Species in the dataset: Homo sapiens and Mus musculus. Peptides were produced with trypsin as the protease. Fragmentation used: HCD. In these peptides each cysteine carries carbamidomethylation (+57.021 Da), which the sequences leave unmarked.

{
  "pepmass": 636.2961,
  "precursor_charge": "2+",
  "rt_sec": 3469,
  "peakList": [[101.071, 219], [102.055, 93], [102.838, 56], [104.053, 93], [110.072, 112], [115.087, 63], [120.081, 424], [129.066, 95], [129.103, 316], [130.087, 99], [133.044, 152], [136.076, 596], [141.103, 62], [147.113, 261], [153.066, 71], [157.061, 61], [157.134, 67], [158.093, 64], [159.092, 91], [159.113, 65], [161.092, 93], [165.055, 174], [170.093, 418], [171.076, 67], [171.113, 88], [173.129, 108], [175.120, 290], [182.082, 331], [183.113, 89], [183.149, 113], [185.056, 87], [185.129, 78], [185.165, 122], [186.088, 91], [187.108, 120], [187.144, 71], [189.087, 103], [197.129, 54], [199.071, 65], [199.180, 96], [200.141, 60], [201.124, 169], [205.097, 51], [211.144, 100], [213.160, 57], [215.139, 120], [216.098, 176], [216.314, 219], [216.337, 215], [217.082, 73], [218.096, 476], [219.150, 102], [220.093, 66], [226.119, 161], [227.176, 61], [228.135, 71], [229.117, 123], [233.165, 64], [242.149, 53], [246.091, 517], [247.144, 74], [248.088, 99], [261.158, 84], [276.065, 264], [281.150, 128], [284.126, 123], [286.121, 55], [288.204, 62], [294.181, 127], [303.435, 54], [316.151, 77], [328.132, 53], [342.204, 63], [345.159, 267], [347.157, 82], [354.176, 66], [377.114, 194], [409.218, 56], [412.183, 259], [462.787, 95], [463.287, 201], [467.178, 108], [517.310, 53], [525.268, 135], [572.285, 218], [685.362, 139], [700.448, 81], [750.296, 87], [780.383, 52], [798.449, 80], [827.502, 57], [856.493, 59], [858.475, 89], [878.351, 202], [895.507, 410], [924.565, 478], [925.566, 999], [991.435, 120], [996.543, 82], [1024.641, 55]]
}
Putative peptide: TSYDPGEQIVY (85%)
Elemental formula: C57H82N12O21; Calculated monoisotopic mass: 1270.5717 Da; Matched intensity: 15%; Precursor neutral mass: 1270.578 Da; Cleavage: one end was not made by the enzyme
Ions assigned: 101.071 -> Imm-Q | 102.055 -> Imm-E | 136.076 -> Imm-Y | 161.092 -> a2 | 171.076 -> b2-H2O | 182.082 -> y1 | 189.087 -> b2 | 281.150 -> y2 | 467.178 -> b4 | 750.296 -> b7 | 878.351 -> b8 | 991.435 -> b9